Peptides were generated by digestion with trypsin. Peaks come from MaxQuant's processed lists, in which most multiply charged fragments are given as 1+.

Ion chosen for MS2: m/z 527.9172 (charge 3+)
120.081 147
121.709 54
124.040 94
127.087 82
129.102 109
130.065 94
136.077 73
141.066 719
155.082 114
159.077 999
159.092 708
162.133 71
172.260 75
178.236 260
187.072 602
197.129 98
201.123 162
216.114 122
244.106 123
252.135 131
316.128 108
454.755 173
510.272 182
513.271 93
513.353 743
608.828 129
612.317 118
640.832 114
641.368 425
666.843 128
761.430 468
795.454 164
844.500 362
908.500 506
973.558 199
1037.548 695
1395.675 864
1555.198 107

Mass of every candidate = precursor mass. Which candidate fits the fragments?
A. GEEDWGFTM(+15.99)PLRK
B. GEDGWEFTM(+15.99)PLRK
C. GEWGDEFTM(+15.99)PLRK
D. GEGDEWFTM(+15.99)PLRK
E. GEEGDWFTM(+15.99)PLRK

The answer is B. Match counts for b and y ions: 6 for A, 9 for B, 7 for C, 7 for D and 6 for E.

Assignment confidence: 99%
Fragment assignments: a2 159.077, y11 1395.675, y4 513.353, W immonium 159.092, y8 1037.548, b2 187.072, y7 908.500, y6 761.430, y7-CH4SO 844.500, y8-H2O^2+ 510.272, y7^2+ 454.755, F immonium 120.081, y10-CH4SO^2+ 608.828, int(GW) 244.106, int(GW-CO) 216.114, y9^2+ 612.317, y10^2+ 640.832, y1-H2O 129.102, int(WE) 316.128